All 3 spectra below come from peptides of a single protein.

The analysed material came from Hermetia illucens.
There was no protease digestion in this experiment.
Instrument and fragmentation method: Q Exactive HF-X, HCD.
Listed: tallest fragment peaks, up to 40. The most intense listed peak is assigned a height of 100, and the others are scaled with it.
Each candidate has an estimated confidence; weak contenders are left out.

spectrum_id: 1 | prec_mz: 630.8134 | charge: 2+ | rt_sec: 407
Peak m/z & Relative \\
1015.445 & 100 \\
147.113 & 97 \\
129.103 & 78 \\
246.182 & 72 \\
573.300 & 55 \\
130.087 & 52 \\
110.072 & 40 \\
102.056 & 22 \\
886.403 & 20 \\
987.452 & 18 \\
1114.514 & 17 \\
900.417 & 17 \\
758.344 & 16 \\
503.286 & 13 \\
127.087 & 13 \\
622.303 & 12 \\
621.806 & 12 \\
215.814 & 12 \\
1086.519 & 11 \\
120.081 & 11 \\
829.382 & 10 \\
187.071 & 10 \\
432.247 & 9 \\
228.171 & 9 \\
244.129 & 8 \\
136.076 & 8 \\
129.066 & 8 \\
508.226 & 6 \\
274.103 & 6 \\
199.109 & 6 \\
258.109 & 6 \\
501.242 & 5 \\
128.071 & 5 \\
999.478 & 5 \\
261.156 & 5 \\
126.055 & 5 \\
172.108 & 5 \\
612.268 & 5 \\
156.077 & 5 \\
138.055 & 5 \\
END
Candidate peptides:
* DGTARQEAGEVK | 0.99
Fragment annotation: 102.06 is imm(E) | 129.07 is int AG | 129.10 is y1-H2O | 130.09 is y1-NH3 | 147.11 is y1 | 187.07 is int GE | 228.17 is y2-H2O | 246.18 is y2 | 258.11 is int QE | 274.10 is b3 | 432.25 is y4 | 501.24 is b5 | 503.29 is y5 | 508.23 is b10²⁺ | 573.30 is y11²⁺ | 612.27 is b6-NH3 | 621.81 is parent-H2O²⁺ | 622.30 is parent-NH3²⁺ | 758.34 is b7 | 829.38 is b8 | 886.40 is b9 | 987.45 is a10 | 1015.45 is b10 | 1086.52 is a11 | 1114.51 is b11

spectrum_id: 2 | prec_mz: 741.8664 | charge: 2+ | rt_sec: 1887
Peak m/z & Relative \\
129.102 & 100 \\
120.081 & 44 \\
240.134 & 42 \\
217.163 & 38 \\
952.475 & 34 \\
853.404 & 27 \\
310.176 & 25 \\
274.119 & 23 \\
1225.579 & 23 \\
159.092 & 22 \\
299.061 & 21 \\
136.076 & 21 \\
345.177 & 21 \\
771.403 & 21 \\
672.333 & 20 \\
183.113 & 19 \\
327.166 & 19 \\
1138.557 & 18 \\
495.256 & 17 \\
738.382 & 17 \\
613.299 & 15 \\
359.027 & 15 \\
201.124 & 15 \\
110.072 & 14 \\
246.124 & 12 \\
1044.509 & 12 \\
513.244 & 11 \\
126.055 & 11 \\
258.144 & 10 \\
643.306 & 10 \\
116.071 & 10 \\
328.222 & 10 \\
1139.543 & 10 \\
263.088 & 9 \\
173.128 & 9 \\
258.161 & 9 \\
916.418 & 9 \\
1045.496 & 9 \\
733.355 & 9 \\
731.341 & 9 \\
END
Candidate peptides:
* GSISWVDKDGQKY | 0.99
Fragment annotation: 136.08 is imm(Y) | 159.09 is imm(W) | 173.13 is int SI-CO | 183.11 is int SI-H2O | 201.12 is int SI | 240.13 is b3-H2O | 246.12 is int SW-CO | 258.14 is b3 | 274.12 is int SW | 310.18 is y2 | 327.17 is b4-H2O | 345.18 is b4 | 495.26 is y4 | 513.24 is b5-H2O | 613.30 is y10²⁺ | 733.36 is parent-NH3²⁺ | 738.38 is y6 | 853.40 is y7 | 952.48 is y8 | 1045.50 is b10 | 1138.56 is y9 | 1225.58 is y10

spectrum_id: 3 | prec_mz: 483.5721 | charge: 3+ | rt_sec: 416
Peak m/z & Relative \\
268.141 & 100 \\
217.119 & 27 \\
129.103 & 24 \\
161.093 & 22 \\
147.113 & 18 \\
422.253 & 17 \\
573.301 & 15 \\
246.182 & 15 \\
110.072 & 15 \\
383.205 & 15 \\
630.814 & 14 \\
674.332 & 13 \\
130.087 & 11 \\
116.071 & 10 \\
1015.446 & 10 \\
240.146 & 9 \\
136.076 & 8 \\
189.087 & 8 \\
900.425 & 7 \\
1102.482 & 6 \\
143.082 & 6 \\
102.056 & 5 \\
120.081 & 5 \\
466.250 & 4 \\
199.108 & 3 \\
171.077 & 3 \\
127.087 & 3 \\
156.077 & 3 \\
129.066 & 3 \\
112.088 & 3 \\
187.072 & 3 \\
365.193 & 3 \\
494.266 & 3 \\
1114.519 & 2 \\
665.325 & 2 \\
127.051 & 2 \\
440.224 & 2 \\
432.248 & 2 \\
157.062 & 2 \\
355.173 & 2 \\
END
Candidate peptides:
* TSDGTARQEAGEVK | 0.99
Fragment annotation: 102.06 is imm(E) | 112.09 is imm(R-NH3) | 129.10 is y1-H2O | 130.09 is y1-NH3 | 147.11 is y1 | 161.09 is a2 | 171.08 is b2-H2O | 189.09 is b2 | 246.18 is y2 | 432.25 is y4 | 494.27 is y9²⁺ | 573.30 is y11²⁺ | 630.81 is y12²⁺ | 665.33 is y13-H2O²⁺ | 674.33 is y13²⁺

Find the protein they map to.
Uncharacterized protein (HERILL_LOCUS6156, A0A7R8ULS8).

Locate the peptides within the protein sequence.
TSDGTARQEAGEVK (46-59), DGTARQEAGEVK (48-59), GSISWVDKDGQKY (72-84).

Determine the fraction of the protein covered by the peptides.
26%, that is 27 of 105 residues.